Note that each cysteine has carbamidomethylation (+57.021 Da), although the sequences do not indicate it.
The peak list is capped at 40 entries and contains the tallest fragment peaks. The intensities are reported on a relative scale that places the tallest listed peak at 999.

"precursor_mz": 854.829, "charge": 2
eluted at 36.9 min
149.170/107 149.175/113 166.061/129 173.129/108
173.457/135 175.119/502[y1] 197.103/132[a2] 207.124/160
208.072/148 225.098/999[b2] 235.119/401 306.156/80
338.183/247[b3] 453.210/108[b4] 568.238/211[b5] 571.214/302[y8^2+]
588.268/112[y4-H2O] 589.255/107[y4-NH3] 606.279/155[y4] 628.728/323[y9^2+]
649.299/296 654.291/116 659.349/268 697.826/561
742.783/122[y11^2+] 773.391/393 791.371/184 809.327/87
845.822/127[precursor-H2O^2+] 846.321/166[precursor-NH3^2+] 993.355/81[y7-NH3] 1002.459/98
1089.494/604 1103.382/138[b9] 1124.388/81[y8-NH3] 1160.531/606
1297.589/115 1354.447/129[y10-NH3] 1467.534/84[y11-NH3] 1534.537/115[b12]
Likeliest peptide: SHLDDMCEDCRDR (confident, 99%)
Share of listed intensity explained: 47% | Bonds covered: 6 of 12 | Source protein: Histidine--tRNA ligase (hisS, Q8RGJ5) | Position in protein: 186-198 | Protein's organism: Fusobacterium nucleatum | Neutral mass: 1707.643 Da
Probable co-eluting peptide: SLDPHASNDNPSSNVR, charge 2, m/z 855.40; its peaks: 659.349: y6 | 773.391: y7 | 1002.459: y9 | 1089.494: y10 | 1160.531: y11 | 1297.589: y12

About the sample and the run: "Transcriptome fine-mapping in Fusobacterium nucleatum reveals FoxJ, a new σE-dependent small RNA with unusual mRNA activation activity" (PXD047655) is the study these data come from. The sample comes from Fusobacterium nucleatum subsp. nucleatum ATCC 23726. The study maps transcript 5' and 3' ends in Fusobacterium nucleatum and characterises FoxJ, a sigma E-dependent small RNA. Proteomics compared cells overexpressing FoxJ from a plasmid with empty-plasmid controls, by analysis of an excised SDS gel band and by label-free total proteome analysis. Recorded for this sample: strain: ATCC 23726; material: cells; genome: NZ_CP028109.1. Proteins were cut into peptides with trypsin. These are HCD spectra acquired on Orbitrap Fusion.